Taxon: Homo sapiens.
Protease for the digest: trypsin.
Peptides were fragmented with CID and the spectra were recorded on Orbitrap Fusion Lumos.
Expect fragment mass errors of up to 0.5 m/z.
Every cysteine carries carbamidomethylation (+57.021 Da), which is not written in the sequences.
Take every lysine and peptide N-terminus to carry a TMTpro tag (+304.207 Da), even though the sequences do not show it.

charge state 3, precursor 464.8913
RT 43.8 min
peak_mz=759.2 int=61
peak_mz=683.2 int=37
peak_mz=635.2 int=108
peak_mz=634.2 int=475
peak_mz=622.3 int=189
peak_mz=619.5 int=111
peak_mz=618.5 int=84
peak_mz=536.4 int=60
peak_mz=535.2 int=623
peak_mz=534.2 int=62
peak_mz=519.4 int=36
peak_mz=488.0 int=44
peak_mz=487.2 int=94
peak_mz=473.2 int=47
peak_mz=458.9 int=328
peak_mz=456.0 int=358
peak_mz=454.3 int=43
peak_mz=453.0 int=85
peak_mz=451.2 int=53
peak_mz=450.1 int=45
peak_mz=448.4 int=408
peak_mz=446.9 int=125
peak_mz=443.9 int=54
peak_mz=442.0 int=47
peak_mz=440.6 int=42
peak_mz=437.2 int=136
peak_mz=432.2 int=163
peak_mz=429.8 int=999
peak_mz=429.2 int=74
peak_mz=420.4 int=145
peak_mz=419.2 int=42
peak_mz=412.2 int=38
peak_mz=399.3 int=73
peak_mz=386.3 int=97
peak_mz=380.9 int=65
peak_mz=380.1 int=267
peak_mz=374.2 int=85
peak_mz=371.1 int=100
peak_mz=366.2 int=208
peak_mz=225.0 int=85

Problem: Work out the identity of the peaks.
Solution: 448.4 y3 | 634.2 y4 | 386.3 y5^2+ | 429.8 y6^2+ | 487.2 y7^2+ | 420.4 b1 | 535.2 b2 | 622.3 b3 | 380.1 b4^2+ | 473.2 b5^2+ | 371.1 b4-H2O^2+ | 458.9 precursor-H2O^3+ | 536.4 b2 isotope | 635.2 y4 isotope

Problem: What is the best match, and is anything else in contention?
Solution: {"DDSHWWSR": "firm, 98%"}

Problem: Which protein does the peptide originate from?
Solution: Mitochondrial inner membrane m-AAA protease component AFG3L2 (AFG3L2, Q9Y4W6), residues 123 to 130.

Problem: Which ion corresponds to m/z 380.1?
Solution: m/z 380.1, ion b4^2+, the first 4 residues (DDSH), charge 2+.